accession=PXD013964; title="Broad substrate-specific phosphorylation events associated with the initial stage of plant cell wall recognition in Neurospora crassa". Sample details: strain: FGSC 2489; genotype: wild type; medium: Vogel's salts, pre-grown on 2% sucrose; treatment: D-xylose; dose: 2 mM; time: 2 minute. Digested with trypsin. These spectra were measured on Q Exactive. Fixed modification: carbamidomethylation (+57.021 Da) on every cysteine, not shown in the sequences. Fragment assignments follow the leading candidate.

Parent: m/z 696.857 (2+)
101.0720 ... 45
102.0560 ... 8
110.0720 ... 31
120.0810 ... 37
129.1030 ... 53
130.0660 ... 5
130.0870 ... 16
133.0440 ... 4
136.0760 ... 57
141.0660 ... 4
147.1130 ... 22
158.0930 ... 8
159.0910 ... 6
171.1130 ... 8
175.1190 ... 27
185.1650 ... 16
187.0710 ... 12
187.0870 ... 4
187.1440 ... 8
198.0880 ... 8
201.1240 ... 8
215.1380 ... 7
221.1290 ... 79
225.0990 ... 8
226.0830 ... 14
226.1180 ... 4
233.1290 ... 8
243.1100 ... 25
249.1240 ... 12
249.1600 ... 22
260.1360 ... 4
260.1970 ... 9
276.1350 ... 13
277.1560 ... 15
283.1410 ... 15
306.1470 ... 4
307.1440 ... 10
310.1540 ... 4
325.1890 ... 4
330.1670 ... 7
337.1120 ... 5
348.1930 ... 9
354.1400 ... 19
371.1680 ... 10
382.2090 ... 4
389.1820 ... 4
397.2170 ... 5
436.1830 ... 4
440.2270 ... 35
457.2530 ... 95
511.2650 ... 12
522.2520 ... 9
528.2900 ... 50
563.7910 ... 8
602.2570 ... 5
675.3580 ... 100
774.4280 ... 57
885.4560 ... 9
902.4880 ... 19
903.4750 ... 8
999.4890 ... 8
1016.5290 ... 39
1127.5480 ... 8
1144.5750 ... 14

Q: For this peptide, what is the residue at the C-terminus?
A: R (arginine).

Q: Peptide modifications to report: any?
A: No, there is none to report.

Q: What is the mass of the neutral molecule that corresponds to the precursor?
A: Computed: 1391.699 Da. Method: (m/z − 1.00728) × 2.

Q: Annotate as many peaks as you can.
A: 175.1190 [y1 +R], 457.2530 [y4 +PGQ], 528.2900 [y5 +A], 675.3580 [y6 +F], 774.4280 [y7 +V], 902.4880 [y8 +Q], 1016.5290 [y9 +N], 249.1240 [b2 +TF], 158.0930 [y1-NH3], 440.2270 [y4-NH3], 511.2650 [y5-NH3], 885.4560 [y8-NH3], 602.2570 [b5-NH3], 221.1290 [a2], 226.1180 [internal APG], 243.1100 [internal QN], 276.1350 [internal FQ], 283.1410 [internal PGQ], 371.1680 [internal QNQ], 101.0720 [Q immonium], 120.0810 [F immonium]

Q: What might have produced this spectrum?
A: TFQNQVFAPGQR - 99%

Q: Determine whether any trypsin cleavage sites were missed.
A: No missed cleavages.

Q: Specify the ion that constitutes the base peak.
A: At m/z 675.3580 the ion is y6, which denotes the last 6 residues (FAPGQR), charge 1+.

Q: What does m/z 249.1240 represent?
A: It is b2 at m/z 249.1240: the first 2 residues (TF), charge 1+.

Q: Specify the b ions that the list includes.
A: b2.